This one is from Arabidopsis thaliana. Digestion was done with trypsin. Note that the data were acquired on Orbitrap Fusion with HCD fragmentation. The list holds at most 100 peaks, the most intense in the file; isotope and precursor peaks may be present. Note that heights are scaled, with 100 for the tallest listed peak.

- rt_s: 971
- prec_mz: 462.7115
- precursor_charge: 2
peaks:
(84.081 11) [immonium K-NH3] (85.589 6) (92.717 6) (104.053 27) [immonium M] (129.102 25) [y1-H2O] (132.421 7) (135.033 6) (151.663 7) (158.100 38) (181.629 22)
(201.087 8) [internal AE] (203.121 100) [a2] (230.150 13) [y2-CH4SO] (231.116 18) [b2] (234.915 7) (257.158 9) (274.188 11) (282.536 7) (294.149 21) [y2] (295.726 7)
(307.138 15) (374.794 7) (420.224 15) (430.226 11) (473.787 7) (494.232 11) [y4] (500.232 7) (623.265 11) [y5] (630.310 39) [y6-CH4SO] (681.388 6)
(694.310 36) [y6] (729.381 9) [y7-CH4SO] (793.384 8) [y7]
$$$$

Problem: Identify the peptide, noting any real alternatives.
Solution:
1) MVAEAEM(+15.99)K	99%

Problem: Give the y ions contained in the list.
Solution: y2, y4, y5, y6 and y7.

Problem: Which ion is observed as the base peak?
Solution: The ion a2 accounts for m/z 203.121: the first 2 residues (MV), charge 1+, minus CO.

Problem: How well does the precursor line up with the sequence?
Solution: m/z (calc) = 462.7119; error = -0.9 ppm.